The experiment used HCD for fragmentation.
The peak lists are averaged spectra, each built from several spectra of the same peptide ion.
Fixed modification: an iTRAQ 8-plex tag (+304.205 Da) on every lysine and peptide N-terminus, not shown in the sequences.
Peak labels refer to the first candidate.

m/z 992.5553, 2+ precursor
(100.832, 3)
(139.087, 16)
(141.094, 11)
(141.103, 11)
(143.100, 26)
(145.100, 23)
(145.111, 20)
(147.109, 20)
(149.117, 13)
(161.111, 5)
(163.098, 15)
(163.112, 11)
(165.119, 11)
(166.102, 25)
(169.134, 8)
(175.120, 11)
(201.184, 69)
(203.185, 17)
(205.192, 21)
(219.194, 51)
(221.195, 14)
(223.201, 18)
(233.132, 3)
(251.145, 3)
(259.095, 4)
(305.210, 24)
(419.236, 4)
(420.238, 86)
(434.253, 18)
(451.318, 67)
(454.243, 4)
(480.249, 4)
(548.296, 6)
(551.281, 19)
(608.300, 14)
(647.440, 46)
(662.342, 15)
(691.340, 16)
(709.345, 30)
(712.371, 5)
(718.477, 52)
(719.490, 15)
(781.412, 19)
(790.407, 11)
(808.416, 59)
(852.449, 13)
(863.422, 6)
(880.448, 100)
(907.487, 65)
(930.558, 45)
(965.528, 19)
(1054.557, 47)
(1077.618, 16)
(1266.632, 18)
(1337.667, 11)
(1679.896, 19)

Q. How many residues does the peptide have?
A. 13 amino acid residues.

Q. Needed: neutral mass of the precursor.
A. Subtract 1.00728 from the m/z and multiply the result by 2: 1983.096 Da.

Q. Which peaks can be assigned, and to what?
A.
451.318	y1+ +K
647.440	y3+ +PV
718.477	y4+ +A
930.558	y6+ +PD
1077.618	y7+ +F
420.238	b1+ +D
551.281	b2+ +M
608.300	b3+ +G
709.345	b4+ +T
808.416	b5+ +V
907.487	b6+ +V
1054.557	b7+ +F
1266.632	b9+ +PD
1337.667	b10+ +A
691.340	b4-H2O+
790.407	b5-H2O+
480.249	int. PDAPV
305.210	tag ion
719.490	y4+ 13C

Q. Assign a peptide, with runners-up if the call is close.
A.
#1 DMGTVVFPDAPVK, firm

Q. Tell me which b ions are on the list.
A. b1, b2, b3, b4, b5, b6, b7, b9 and b10.

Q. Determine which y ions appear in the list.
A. y1, y3, y4, y6 and y7.

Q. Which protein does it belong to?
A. Cytidylate kinase (cmk, P0A6I0), residues 132 to 144.

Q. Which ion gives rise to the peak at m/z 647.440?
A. That peak, m/z 647.440, is y3+: the last 3 residues (PVK), charge 1+.